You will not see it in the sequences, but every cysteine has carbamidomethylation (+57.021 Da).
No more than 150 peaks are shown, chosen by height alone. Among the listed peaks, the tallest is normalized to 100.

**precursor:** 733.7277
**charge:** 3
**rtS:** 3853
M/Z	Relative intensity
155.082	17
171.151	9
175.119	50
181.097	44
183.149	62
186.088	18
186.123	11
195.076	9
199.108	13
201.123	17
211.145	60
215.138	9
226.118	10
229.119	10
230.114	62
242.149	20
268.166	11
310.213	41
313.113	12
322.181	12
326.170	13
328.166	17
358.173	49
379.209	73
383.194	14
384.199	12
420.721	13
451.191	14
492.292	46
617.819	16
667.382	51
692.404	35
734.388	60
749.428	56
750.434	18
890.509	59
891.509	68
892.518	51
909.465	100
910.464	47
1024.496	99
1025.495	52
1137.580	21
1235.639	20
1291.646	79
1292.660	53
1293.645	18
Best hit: TQQPLVLQGPLDCGSLLGFR
Match probability: 99%
Other possibilities: none
Error: +4.3 ppm; Share of listed intensity explained: 84%; Bonds covered: 13 of 19; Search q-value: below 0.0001; Protein match: Serine incorporator 2 (Serinc2, Q8K0E7); Species: Mus musculus; Stretches of unproven order: T1-Q2, P4-V6, L7-Q8, S15-L16, G18-F19
Marked peaks: 155.082 -> int GP, 175.119 -> y1, 183.149 -> int PL-CO, 186.088 -> int QG, 201.123 -> int SL, 211.145 -> int PL, 226.118 -> int QP, 229.119 -> int LD, 230.114 -> b2, 242.149 -> int LQ, 268.166 -> int GPL, 310.213 -> int PLV, 326.170 -> int PLD, 358.173 -> b3, 379.209 -> y3, 383.194 -> int GPLD, 492.292 -> y4, 617.819 -> y11++, 667.382 -> b6, 692.404 -> y6, 749.428 -> y7, 750.434 -> y7 13C, 890.509 -> b8-H2O, 891.509 -> b8-NH3, 892.518 -> b8-NH3 13C, 909.465 -> y8, 910.464 -> y8 13C, 1024.496 -> y9, 1025.495 -> y9 13C, 1137.580 -> y10, 1291.646 -> y12, 1292.660 -> y12 13C

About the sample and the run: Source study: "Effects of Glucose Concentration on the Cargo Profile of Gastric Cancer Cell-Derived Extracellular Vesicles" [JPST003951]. The sample analysed here came from Mus musculus. Experimental condition: strain: GAN-KP gastric cancer cells; material: extracellular vesicles from conditioned medium. Enzymatic digestion was performed using trypsin. Run on Q Exactive.